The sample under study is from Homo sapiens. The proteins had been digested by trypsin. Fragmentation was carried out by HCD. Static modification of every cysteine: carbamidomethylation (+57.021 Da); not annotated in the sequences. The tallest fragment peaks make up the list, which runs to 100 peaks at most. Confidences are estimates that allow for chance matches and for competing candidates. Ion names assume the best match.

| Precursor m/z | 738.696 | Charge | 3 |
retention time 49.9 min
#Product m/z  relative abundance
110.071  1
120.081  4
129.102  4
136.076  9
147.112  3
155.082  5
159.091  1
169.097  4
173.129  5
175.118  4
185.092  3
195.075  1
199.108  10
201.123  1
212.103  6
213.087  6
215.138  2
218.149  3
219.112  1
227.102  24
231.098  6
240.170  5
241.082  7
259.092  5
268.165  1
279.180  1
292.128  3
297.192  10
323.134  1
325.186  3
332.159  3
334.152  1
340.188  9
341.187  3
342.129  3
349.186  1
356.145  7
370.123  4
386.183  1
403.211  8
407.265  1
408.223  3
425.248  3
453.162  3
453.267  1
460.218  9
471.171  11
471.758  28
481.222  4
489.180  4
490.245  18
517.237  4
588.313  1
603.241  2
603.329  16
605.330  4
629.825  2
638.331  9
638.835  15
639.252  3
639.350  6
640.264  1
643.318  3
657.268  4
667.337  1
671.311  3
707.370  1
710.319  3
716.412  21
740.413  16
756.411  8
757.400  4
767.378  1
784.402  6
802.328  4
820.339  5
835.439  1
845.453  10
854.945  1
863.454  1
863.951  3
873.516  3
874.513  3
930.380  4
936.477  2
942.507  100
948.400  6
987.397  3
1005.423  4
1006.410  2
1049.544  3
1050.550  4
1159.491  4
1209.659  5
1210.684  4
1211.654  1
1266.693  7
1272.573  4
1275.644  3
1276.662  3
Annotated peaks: 175.118 = y1 +R; 403.211 = y3 +PM; 490.245 = y4 +S; 603.329 = y5 +L; 716.412 = y6 +L; 845.453 = y7 +E; 942.507 = y8 +P; 471.758 = y8^2+; 1209.659 = y11 +PGI; 605.330 = y11^2+; 1266.693 = y12 +G; 863.454 = y16^2+; 259.092 = b2 +EE; 489.180 = b4 +ET; 657.268 = b6 +PA; 820.339 = b7 +Y; 948.400 = b8 +Q; 1005.423 = b9 +G; 1159.491 = b11 +PG; 1272.573 = b12 +I; 386.183 = y3-NH3; 854.945 = y16-NH3^2+; 241.082 = b2-H2O; 370.123 = b3-H2O; 471.171 = b4-H2O; 802.328 = b7-H2O; 930.380 = b8-H2O; 987.397 = b9-H2O; 231.098 = a2; 155.082 = int. GP; 169.097 = int. PA; 173.129 = int. LS-CO; 185.092 = int. SP; 199.108 = int. TP; 201.123 = int. LS; 212.103 = int. GPG; 227.102 = int. PE; 268.165 = int. PGI; 292.128 = int. YQ; 325.186 = int. GPGI; 332.159 = int. PAY; 340.188 = int. IPE; 453.267 = int. IPEL; 460.218 = int. PAYQ; 517.237 = int. PAYQG; 136.076 = immonium Y
Likeliest peptide: EEETPAYQGPGIPELLSPMR
Chance of being right: 99%
Other possibilities: n/a
Elemental formula: C97H152N24O33S
Theoretical neutral mass: 2213.0674 Da
Explained intensity: 67%
Cleavages seen: 14 of 19
Taxon: Homo sapiens